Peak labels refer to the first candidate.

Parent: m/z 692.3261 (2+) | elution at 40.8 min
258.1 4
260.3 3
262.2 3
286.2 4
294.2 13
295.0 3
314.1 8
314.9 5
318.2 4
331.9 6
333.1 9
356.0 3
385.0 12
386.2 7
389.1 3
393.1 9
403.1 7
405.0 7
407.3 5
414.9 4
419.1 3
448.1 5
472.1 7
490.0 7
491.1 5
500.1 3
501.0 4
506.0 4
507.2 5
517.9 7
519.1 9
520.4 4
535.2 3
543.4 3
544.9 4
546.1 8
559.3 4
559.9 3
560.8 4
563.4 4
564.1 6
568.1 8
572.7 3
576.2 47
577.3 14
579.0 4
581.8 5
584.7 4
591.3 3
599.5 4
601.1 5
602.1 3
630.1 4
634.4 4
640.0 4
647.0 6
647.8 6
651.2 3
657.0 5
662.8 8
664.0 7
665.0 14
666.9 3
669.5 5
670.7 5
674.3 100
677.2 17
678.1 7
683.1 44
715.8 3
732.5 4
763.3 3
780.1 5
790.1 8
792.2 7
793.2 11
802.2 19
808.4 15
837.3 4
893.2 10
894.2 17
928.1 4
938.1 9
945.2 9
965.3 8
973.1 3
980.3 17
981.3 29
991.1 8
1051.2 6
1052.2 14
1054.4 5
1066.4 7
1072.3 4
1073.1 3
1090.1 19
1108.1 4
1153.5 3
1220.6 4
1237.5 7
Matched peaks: {"258.1": "y2-H2O", "333.1": "y3", "419.1": "b4", "448.1": "y4", "519.1": "y5", "564.1": "b5-H2O", "576.2": "y6", "577.3": "y6 13C", "677.2": "b6-H2O", "678.1": "b6-H2O 13C", "683.1": "parent-H2O 2+", "802.2": "y8", "808.4": "b7", "1066.4": "y10", "1237.5": "b12"}
Likeliest peptide: MGETYLIGADGEK, probability 99%
Mods: none
Calculated mass: 1382.6388 Da
Matched intensity: 25%
Backbone bonds with an ion: 8 of 12
Order taken from the database: M1-E3, G11-E12

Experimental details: Peptides were produced with trypsin as the protease. Acquired on Orbitrap Fusion Lumos with CID. Fragment m/z values are accurate only to about 0.5.